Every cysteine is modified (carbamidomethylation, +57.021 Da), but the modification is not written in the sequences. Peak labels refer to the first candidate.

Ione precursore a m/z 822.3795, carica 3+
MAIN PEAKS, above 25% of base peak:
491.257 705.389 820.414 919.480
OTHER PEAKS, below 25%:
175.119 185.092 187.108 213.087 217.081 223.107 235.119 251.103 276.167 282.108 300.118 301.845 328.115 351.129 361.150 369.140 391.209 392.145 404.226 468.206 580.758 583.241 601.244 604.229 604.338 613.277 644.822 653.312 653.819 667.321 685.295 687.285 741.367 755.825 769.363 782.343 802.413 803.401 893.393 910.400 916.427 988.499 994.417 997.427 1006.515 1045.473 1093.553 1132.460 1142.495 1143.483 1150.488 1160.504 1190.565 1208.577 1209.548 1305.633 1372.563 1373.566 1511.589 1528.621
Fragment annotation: 175.119 (y1+), 276.167 (y2+), 404.226 (y3+), 491.257 (y4+), 604.338 (y5+), 705.389 (y6+), 820.414 (y7+), 919.480 (y8+), 1006.515 (y9+), 1093.553 (y10+), 1208.577 (y11+), 1305.633 (y12+), 653.312 (y12++), 251.103 (b2+), 613.277 (b5+), 769.363 (b7+), 916.427 (b8+), 1045.473 (b9+), 1160.504 (b10+), 580.758 (b10++), 1372.563 (b12+), 802.413 (y7-H2O+), 803.401 (y7-NH3+), 988.499 (y9-H2O+), 1190.565 (y11-H2O+), 361.150 (b3-H2O+), 1142.495 (b10-H2O+), 1143.483 (b10-NH3+), 1528.621 (b14-H2O+), 223.107 (a2+), 741.367 (a7+), 185.092 (int(DP-CO)), 187.108 (int(SV)), 213.087 (int(DP)), 217.081 (int(DT)), 235.119 (int(PH)), 282.108 (int(PDS-H2O)), 300.118 (int(PDS)), 328.115 (int(DPD)), 391.209 (int(PHGV)), 392.145 (int(FED)), 601.244 (int(PDSSVD)), 667.321 (int(PHGVFE)), 1373.566 (b12+ M+1)
First choice: YSQPHGVFEDPDSSVDTLSQTR
Conf.: 99%
PTMs: none
Precursor error: +1.0 ppm
Cleavages seen: 17 of 21
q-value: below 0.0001
Protein match: IMP-specific 5'-nucleotidase 1 (SMACR_05391, A0A8S8ZNF0)
Protein positions: 34-55
Species: Sordaria macrospora
Neutral mass: 2464.117 Da
Termini: one end was not made by the enzyme

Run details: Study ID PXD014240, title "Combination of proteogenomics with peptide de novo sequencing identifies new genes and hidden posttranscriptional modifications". The sample material stems from Sordaria macrospora. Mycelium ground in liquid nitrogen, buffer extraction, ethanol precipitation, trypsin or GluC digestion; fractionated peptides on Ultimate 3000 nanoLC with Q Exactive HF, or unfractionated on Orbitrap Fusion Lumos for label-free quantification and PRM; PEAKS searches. Experimental condition: strain: R19027 (wild type); genotype: wild type; genome: PRJNA391581; material: mycelium; time: 7 days; medium: BMM liquid medium; method: trypsin digestion, pH 8. Proteolysis was carried out with trypsin.